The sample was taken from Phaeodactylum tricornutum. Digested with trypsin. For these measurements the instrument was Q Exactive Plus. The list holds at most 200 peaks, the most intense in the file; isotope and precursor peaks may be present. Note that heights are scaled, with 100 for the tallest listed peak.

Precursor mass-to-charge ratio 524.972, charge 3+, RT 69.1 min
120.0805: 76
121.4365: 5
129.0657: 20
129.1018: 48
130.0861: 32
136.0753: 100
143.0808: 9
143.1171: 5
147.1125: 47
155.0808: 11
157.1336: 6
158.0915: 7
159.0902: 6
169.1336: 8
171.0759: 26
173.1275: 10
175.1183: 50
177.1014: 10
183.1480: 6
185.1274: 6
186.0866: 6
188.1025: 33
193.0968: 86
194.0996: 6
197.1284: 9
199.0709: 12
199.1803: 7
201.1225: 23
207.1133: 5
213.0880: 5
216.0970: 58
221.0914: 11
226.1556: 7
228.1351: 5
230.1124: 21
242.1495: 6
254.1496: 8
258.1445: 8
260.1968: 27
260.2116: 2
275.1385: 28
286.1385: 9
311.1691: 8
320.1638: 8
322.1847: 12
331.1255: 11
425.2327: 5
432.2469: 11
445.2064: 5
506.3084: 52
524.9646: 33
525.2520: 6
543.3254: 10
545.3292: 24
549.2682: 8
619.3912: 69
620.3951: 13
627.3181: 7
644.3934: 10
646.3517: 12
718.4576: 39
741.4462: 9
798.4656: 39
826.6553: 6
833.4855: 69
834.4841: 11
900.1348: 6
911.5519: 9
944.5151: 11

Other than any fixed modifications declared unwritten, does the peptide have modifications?
Yes; carbamidomethylation on D12.

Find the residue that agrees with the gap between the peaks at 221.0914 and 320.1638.
Observed 99.0724, residue mass 99.0684, matched to valine (V).

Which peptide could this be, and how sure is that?
GYVTQIIGPVLD(+57.02)IK (prob. 90%)

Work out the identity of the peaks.
y1-H2O at 129.10; y1-NH3 at 130.09; imm Y at 136.08; y1 at 147.11; a2 at 193.10; a2 isotope at 194.10; b2 at 221.09; int(GPV) at 254.15; y2 at 260.20; b3 at 320.16; y3 at 432.25; y4 at 545.33; b5 at 549.27; y5 at 644.39; y6 at 741.45; y7 at 798.47; y8 at 911.55

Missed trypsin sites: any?
Zero.

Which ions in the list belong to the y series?
y1, y2, y3, y4, y5, y6, y7 and y8.